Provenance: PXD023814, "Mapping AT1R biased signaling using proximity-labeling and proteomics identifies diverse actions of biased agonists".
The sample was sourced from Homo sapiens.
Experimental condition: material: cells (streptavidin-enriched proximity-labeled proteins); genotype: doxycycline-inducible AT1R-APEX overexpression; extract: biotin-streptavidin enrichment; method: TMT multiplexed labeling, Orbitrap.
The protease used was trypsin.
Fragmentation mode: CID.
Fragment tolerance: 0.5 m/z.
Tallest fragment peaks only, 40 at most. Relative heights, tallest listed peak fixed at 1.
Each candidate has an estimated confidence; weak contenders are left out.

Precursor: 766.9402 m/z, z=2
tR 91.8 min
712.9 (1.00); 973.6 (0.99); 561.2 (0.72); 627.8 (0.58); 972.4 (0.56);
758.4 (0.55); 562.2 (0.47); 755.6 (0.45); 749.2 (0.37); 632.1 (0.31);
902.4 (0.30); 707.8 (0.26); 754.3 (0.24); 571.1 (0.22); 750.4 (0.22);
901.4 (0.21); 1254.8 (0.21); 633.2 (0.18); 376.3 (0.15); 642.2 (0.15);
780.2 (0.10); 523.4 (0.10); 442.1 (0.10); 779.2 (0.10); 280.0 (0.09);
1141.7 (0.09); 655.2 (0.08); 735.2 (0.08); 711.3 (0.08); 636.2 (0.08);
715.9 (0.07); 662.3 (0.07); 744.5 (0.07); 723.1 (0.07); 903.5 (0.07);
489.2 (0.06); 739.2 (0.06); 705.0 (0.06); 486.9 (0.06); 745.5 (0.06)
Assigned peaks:
- y2 +C[Carbamidomethyl]T, 280.0
- y5 +PAL, 561.2
- y6 +A, 632.1
- y7 +F, 779.2
- b4, 655.2
- b5 +V, 754.3
- b6 +F, 901.4
- b7 +A, 972.4
Match: [TMT6plex]-LQLAVFAPALC[Carbamidomethyl]T
Assignment confidence: 70%
Other contenders: anything else (30%)
Precursor neutral mass: 1531.866 Da